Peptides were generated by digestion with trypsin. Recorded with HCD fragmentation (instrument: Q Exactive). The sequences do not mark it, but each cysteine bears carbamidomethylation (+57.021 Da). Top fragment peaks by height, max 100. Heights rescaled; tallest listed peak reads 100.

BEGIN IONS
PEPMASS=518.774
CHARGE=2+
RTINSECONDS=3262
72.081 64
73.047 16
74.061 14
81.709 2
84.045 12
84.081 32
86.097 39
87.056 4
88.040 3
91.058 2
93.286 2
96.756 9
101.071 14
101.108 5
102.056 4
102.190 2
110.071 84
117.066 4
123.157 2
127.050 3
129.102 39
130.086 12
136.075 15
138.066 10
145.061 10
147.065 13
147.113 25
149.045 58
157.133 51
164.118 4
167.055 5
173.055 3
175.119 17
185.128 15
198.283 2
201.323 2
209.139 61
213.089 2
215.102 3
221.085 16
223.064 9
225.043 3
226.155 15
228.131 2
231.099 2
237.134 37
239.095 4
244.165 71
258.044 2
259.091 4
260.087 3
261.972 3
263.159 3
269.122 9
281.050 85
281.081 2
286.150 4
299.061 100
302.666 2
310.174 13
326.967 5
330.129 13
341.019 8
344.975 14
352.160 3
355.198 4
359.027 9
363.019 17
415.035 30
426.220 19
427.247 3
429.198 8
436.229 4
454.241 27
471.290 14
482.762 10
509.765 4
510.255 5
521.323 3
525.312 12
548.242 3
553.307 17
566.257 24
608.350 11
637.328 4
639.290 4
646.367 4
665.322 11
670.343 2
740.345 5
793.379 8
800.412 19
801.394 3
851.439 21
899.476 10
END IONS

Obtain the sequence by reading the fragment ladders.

The 2+ precursor at m/z 518.774 corresponds to a neutral mass of 1035.533 Da.

y ladder as read from the C-terminus, with water plus a proton (19.018) as the base:
y1 147.113: +128.095 = K
y2 244.165: +97.052 = P
y4 471.290: +227.125 = a gap that may be A + R, or L/I + N, or Q + V (this step gives no order)
y? 800.412: +329.122 = a stretch of undetermined residues
y? 899.476: +99.064 = V
Delta mass, final y ion to intact peptide (MH+): 137.06 = H

b ladder from the N-terminus, baseline proton = 1.007:
b2 237.134: +236.127 = a gap that may be H + V (this step gives no order)
b3 352.160: +115.026 = D
b5 566.257: +214.097 = a gap that may be D + V (this step gives no order)
b6 665.322: +99.065 = V
b7 793.379: +128.057 = Q
From the final b ion to the whole peptide (MH+ minus water): 225.15 = a gap that may be K + P (this step gives no order)

These steps get as far as HVD{214.097}VQPK, leaving the gaps open.

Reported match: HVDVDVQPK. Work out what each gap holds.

214.097: VD, 214.095 by calculation
Its calculated mass is 1035.535 Da, and the precursor gives 1035.533.

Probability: 99%
Ion assignments:
| m/z | ion |
|---|---|
| 72.081 | imm. V |
| 84.045 | imm. Q-NH3 |
| 84.081 | imm. K-NH3 |
| 88.040 | imm. D |
| 101.071 | imm. Q |
| 101.108 | imm. K |
| 110.071 | imm. H |
| 129.102 | y1-H2O |
| 130.086 | y1-NH3 |
| 147.113 | y1 |
| 209.139 | a2 |
| 226.155 | y2-H2O |
| 237.134 | b2 |
| 244.165 | y2 |
| 330.129 | internal DVD |
| 352.160 | b3 |
| 355.198 | y3-NH3 |
| 429.198 | internal VDVD |
| 471.290 | y4 |
| 509.765 | precursor-H2O++ |
| 510.255 | precursor-NH3++ |
| 548.242 | b5-H2O |
| 566.257 | b5 |
| 637.328 | a6 |
| 665.322 | b6 |
| 793.379 | b7 |
| 800.412 | y7 |
| 899.476 | y8 |